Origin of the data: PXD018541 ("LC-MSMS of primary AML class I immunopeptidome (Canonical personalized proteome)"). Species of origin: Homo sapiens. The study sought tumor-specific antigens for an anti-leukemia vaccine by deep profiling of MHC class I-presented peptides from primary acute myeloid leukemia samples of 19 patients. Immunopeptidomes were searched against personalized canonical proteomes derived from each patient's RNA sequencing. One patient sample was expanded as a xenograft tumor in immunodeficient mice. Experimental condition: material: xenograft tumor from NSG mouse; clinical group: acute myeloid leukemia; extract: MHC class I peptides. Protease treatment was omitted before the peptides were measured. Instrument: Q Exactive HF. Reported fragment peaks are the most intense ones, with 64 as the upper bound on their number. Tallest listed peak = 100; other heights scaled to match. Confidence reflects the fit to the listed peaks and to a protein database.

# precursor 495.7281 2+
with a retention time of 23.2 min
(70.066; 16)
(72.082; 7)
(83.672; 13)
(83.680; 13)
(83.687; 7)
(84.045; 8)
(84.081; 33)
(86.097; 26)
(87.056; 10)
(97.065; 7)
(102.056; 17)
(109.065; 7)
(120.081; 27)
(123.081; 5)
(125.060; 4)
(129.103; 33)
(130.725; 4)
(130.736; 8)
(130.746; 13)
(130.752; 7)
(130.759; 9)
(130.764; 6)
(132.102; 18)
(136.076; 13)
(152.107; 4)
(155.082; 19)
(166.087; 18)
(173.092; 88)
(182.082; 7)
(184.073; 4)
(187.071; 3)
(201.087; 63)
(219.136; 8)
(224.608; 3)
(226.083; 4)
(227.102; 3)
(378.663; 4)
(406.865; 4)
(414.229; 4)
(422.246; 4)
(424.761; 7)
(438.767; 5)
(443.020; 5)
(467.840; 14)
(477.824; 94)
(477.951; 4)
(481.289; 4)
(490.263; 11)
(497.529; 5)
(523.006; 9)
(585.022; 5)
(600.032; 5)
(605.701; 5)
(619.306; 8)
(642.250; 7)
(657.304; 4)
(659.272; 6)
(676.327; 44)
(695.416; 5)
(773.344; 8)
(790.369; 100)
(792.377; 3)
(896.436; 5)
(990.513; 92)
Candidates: {"AENGERSDL": 0.99}
Formula: C38H63N13O18
Precursor mass error: +0.2 ppm
Bonds covered: 5 of 8
Taxon: Homo sapiens
Measured neutral mass: 989.442 Da
Order taken from the database: A1-E2, R6-D8
Annotation:
(70.066; 16) (none)
(72.082; 7) (none)
(83.672; 13) (none)
(83.680; 13) (none)
(83.687; 7) (none)
(84.045; 8) (imm(E-H2O))
(84.081; 33) (none)
(86.097; 26) (imm(L/I))
(87.056; 10) (imm(N))
(97.065; 7) (none)
(102.056; 17) (imm(E))
(109.065; 7) (none)
(120.081; 27) (none)
(123.081; 5) (none)
(125.060; 4) (none)
(129.103; 33) (none)
(130.725; 4) (none)
(130.736; 8) (none)
(130.746; 13) (none)
(130.752; 7) (none)
(130.759; 9) (none)
(130.764; 6) (none)
(132.102; 18) (y1+)
(136.076; 13) (none)
(152.107; 4) (none)
(155.082; 19) (none)
(166.087; 18) (none)
(173.092; 88) (a2+)
(182.082; 7) (none)
(184.073; 4) (none)
(187.071; 3) (none)
(201.087; 63) (b2+)
(219.136; 8) (none)
(224.608; 3) (none)
(226.083; 4) (none)
(227.102; 3) (none)
(378.663; 4) (none)
(406.865; 4) (none)
(414.229; 4) (none)
(422.246; 4) (none)
(424.761; 7) (none)
(438.767; 5) (none)
(443.020; 5) (none)
(467.840; 14) (none)
(477.824; 94) (none)
(477.951; 4) (none)
(481.289; 4) (none)
(490.263; 11) (y4+)
(497.529; 5) (none)
(523.006; 9) (none)
(585.022; 5) (none)
(600.032; 5) (none)
(605.701; 5) (none)
(619.306; 8) (y5+)
(642.250; 7) (none)
(657.304; 4) (none)
(659.272; 6) (none)
(676.327; 44) (y6+)
(695.416; 5) (none)
(773.344; 8) (y7-NH3+)
(790.369; 100) (y7+)
(792.377; 3) (none)
(896.436; 5) (none)
(990.513; 92) (none)